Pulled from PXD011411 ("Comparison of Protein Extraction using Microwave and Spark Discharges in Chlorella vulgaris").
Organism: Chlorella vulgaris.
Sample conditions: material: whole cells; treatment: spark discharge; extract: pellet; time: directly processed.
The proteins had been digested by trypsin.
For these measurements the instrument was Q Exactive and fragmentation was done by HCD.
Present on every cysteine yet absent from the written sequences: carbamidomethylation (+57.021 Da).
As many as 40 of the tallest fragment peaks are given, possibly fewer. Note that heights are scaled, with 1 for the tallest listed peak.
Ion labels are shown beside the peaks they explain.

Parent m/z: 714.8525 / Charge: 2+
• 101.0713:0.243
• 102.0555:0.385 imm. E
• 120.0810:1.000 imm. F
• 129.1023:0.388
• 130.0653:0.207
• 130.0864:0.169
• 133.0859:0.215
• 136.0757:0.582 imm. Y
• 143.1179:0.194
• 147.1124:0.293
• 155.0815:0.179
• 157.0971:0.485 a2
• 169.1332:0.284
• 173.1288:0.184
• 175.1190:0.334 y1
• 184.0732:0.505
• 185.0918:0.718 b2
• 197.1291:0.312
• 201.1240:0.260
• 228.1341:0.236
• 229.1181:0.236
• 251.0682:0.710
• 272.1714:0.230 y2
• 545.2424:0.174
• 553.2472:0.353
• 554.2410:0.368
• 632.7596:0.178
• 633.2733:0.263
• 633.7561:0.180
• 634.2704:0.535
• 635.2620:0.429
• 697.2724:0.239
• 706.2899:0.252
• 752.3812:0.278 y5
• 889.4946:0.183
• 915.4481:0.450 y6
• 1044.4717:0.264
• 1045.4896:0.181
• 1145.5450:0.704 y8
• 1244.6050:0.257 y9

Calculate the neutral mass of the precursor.
First m/z − 1.00728, then × 2: 1427.690 Da.

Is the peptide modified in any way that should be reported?
None to report.

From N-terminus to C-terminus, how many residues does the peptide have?
It contains 11 residues.

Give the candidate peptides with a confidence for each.
SPVTEYFFWPR (99%)